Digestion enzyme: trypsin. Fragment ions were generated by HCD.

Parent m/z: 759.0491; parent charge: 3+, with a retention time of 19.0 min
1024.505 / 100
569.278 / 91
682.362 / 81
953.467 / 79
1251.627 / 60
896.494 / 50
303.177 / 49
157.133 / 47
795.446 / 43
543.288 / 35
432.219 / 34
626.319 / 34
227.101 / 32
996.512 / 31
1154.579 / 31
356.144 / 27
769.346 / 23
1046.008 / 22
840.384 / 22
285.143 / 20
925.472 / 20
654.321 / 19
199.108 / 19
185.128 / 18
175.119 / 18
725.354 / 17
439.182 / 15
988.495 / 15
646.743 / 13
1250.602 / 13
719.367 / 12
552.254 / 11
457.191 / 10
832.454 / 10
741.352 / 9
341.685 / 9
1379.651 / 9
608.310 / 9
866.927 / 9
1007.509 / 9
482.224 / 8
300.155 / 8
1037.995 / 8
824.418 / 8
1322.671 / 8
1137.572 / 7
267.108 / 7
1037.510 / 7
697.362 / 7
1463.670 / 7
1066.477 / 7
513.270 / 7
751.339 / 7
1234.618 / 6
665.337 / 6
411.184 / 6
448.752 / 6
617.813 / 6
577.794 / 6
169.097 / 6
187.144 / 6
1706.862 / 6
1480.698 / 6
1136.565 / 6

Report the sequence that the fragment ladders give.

Precursor m/z 759.0491 at 3+ works out to 2274.125 Da neutral mass.

y series from the C-terminal end, starting value H2O + H+ (19.018):
y1 175.119: +156.101 = R
y2 303.177: +128.058 = Q
y3 432.219: +129.042 = E
y4 569.278: +137.059 = H
y5 682.362: +113.084 = L/I
y6 795.446: +113.084 = L/I
y7 896.494: +101.048 = T
y9 1154.579: +258.085 = tentatively E + E
y10 1251.627: +97.048 = P
y11 1322.671: +71.044 = A
Whole peptide (MH+) minus the last y ion: 952.46 = unidentified residues

b series, N-terminal residue first, counted from a proton (1.007):
b2 185.128: +184.121 = possibly A + L/I (order not shown)
b3 300.155: +115.027 = D
b5 543.288: +243.133 = possibly D + K, or R + S (order not shown)
b 824.418: +281.130 = unidentified residues
b 953.467: +129.049 = E
b 1024.505: +71.038 = A
b 1250.602: +226.097 = possibly E + P (order not shown)
b 1379.651: +129.049 = E
b 1480.698: +101.047 = T
b 1706.862: +226.164 = tentatively L/I + L/I

Between the cleavages of b 1250.602 and y 1154.579, by the precursor mass: 129.04 = E

Sequence with mass gaps: {184.121}D{243.133}{281.130}EAPEETLLHEQR. Read L as L or I.

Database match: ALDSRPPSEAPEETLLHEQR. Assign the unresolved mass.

184.121 Da is AL, whose residues add up to 184.121.
243.133 Da is SR, whose residues add up to 243.133.
281.130 Da is PPS, whose residues add up to 281.138.
Whole peptide: calculated 2274.124 Da, measured 2274.125.

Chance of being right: 0.99
Peak assignments: a2 157.133, int AP 169.097, y1 175.119, b2 185.128, int PE-CO 199.108, int PE 227.101, int HE 267.108, y4++ 285.143, b3 300.155, y2 303.177, y5++ 341.685, int PEE 356.144, y3 432.219, y7++ 448.752, int PEET 457.191, int PPSEA 482.224, y8++ 513.270, b5 543.288, y4-NH3 552.254, y4 569.278, y9++ 577.794, y10++ 626.319, y5-NH3 665.337, y5 682.362, y6 795.446, b8 824.418, y15++ 866.927, y7 896.494, a9 925.472, b9 953.467, y17++ 988.495, a10 996.512, b10 1024.505, y18++ 1046.008, y9-H2O 1136.565, y9-H2O isotope 1137.572, y9 1154.579, b12 1250.602, y10 1251.627, y11 1322.671, b13 1379.651, b14-NH3 1463.670, b14 1480.698, b16 1706.862